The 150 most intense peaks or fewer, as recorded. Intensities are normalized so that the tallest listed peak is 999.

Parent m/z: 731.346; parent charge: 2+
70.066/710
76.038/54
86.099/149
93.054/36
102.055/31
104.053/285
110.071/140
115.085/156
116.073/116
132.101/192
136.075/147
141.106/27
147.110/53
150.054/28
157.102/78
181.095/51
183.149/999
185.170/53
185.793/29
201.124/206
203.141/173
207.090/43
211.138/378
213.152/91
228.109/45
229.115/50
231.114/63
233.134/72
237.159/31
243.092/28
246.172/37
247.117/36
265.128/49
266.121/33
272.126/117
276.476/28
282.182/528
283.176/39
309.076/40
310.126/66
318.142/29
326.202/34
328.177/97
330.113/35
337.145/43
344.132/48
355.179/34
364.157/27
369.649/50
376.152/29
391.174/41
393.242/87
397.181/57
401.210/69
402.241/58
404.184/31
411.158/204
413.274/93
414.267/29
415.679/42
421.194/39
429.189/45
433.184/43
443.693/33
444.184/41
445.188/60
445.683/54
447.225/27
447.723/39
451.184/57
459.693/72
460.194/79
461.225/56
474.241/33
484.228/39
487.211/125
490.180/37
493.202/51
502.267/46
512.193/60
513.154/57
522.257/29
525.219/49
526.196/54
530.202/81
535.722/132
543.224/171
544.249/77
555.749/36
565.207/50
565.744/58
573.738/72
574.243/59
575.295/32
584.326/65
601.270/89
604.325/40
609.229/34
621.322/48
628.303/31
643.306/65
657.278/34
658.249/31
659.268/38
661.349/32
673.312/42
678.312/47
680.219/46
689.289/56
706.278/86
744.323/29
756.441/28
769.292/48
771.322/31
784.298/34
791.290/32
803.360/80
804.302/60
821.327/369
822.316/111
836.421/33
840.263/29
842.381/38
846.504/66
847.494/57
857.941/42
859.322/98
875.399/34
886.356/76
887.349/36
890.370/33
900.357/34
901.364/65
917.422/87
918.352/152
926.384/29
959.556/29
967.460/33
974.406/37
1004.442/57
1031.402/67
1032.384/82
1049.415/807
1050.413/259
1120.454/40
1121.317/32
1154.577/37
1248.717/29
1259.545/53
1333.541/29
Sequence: YGAHNYDPMPIAL
How sure: 99%
Modifications: none | Monoisotopic mass: 1460.6758 Da | Backbone bonds with an ion: 10 of 12 | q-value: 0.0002 | Source protein: Ornithine aminotransferase, mitochondrial (410582, A0A7M7IW91) | Protein positions: 39-51 | Protein's organism: Apis mellifera | Measured neutral mass: 1460.677 Da
Peaks accounted for: 70.066 [Imm-P], 86.099 [Imm-L/I], 104.053 [Imm-M], 110.071 [Imm-H], 132.101 [y1], 136.075 [Imm-Y], 203.141 [y2], 266.121 [internal GAH], 282.182 [internal PIA], 344.132 [internal DPM], 376.152 [internal YDP], 411.158 [b7^2+], 413.274 [y4], 429.189 [b4], 451.184 [b8-NH3^2+], 459.693 [b8^2+], 460.194 [b8^2+ M+1], 525.219 [b9^2+], 526.196 [b5-NH3], 530.202 [internal HNYD], 543.224 [b5], 565.207 [b10-NH3^2+], 573.738 [b10^2+], 574.243 [b10^2+ M+1], 621.322 [y11^2+], 657.278 [b12-NH3^2+], 689.289 [b6-NH3], 706.278 [b6], 804.302 [b7-NH3], 821.327 [b7], 822.316 [b7 M+1], 890.370 [a8], 900.357 [b8-H2O], 901.364 [b8-NH3], 918.352 [b8], 1031.402 [b9-H2O], 1032.384 [b9-NH3], 1049.415 [b9], 1050.413 [b9 M+1], 1259.545 [b11]

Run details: The material is from Apis mellifera. Sample details: material: sperm; time: adult male, 2-3 weeks after emergence; method: MudPIT, strong cation exchange then C18, Agilent QTOF. Proteins were subjected to digestion with trypsin.